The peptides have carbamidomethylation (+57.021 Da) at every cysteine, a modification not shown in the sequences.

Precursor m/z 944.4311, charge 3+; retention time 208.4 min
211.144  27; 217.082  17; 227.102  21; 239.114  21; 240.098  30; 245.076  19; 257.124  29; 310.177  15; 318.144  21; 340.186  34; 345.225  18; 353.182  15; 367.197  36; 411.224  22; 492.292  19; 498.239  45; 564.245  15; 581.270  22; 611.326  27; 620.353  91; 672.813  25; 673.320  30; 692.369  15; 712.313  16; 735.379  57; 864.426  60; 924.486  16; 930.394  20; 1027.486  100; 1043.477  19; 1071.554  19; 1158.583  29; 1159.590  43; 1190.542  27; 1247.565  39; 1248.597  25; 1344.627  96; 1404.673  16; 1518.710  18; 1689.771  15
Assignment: SDEPLEAGMIVTDEPGYYEDGAFGIR (0.90)
Molecular formula: C124H183N29O45S | Calculated mass: 2830.2644 Da | Backbone bonds with an ion: 12 of 25 | From protein: Xaa-Pro aminopeptidase 1 (XPNPEP1, Q9NQW7) | Protein's organism: Homo sapiens | Precursor neutral mass: 2830.271 Da | Order taken from the database: S1-M9, T12-E14, G21-A22, G24-R26
Marked peaks: 345.225 is y3; 492.292 is y4; 620.353 is y6; 735.379 is y7; 864.426 is y8; 1027.486 is y9; 1190.542 is y10; 1247.565 is y11; 1344.627 is y12; 672.813 is y12^2+; 1689.771 is y15; 930.394 is b9; 1043.477 is b10; 211.144 is PL internal; 217.082 is TD internal; 227.102 is EP internal; 245.076 is DE internal; 318.144 is PGY internal; 340.186 is EPL internal; 411.224 is PLEA internal; 673.320 is y12^2+ isotope

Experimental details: Sample origin: Homo sapiens. Experimental condition: material: colon mucosa biopsy (sigmoid); clinical group: ulcerative colitis (non-inflamed tissue); method: nanoLC C18, Q Exactive Plus, positive DDA, label-free. Note that fragmentation was by HCD.